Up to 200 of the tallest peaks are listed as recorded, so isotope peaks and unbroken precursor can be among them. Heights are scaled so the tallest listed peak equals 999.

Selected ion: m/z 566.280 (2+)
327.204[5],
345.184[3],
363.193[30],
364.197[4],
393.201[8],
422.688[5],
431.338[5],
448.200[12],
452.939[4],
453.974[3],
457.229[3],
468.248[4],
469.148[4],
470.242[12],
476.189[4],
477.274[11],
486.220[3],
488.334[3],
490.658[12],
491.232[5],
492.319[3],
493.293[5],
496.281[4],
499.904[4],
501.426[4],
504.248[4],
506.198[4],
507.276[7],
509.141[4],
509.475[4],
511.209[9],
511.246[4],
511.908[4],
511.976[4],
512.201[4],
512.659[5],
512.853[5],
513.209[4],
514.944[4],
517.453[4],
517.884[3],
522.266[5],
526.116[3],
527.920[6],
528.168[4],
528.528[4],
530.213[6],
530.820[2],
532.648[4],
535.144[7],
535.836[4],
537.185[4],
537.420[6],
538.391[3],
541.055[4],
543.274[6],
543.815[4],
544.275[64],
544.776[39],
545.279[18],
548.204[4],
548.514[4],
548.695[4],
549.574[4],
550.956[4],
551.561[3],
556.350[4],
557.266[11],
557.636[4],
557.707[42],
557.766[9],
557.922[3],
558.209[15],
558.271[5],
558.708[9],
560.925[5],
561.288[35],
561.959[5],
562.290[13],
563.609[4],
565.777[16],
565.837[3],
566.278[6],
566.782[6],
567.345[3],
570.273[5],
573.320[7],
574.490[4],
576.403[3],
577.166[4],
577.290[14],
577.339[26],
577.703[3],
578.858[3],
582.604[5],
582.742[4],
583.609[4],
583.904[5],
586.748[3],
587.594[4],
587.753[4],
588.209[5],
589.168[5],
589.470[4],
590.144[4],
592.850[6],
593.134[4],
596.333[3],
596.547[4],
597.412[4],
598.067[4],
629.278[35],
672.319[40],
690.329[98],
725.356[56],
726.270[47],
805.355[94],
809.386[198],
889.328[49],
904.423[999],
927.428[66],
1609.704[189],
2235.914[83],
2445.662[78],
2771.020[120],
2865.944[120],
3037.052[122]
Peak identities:
b3+ 327.204
y4+ 448.200
int IVDE 457.229
y5-H2O+ 543.274
y5+ 561.288
y5+ isotope 562.290
prec++ 566.278
prec++ isotope 566.782
y6-H2O+ 672.319
y6+ 690.329
y7+ 805.355
y8+ 904.423
Proposed peptide: NIVDELGDEK (confidence 99%)
Mods: none
Formula: C47H78N12O20
Calculated monoisotopic mass: 1130.5455 Da
Cleavages seen: 5 of 9
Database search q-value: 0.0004
Source protein: Transcription termination/antitermination protein NusA (nusA, Q18BH2)
Location: 262-271
Precursor neutral mass: 1130.545 Da
Stretches of unproven order: N1-I2, G7-K10

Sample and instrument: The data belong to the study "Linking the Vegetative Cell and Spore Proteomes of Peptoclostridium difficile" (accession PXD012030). The sample comes from Clostridioides difficile 630. The study compares the proteomes of Peptoclostridium difficile vegetative cells and spores. 15N-labelled vegetative cells are mixed with unlabelled spores for relative quantification of proteins shared or specific to each cell form. Cleaved with trypsin.